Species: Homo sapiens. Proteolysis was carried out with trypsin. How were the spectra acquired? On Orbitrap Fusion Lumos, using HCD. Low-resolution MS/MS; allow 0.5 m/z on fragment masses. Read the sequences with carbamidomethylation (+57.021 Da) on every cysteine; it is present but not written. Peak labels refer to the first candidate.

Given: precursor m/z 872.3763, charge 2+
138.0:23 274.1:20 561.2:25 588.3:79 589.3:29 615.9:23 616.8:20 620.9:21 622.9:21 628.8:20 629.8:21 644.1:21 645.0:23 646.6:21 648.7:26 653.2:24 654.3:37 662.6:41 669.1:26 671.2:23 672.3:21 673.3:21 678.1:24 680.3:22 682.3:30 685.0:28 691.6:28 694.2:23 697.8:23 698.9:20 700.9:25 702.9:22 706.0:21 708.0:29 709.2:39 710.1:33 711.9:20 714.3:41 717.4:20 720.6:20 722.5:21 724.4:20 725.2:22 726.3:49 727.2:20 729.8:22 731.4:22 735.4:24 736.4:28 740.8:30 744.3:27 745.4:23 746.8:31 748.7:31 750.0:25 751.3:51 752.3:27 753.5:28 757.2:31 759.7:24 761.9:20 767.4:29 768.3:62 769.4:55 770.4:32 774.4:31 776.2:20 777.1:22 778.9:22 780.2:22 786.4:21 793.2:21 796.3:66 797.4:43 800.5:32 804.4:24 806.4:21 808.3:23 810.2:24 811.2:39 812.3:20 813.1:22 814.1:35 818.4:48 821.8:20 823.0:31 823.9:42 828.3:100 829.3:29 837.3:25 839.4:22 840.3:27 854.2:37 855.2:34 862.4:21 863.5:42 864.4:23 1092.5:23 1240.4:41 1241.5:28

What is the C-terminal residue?
The residue is lysine (K).

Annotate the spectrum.
588.3 y5
725.2 y6
839.4 y7
1240.4 y11
620.9 y11++
800.5 y14++
274.1 b3
561.2 b6
776.2 b8
863.5 precursor-H2O++
589.3 y5 isotope
1241.5 y11 isotope

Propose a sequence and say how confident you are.
SGEETGSQENHPQESK 99%

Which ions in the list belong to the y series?
y5, y6, y7, y11 and y14.

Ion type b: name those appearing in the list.
b3, b6 and b8.

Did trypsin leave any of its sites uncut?
None.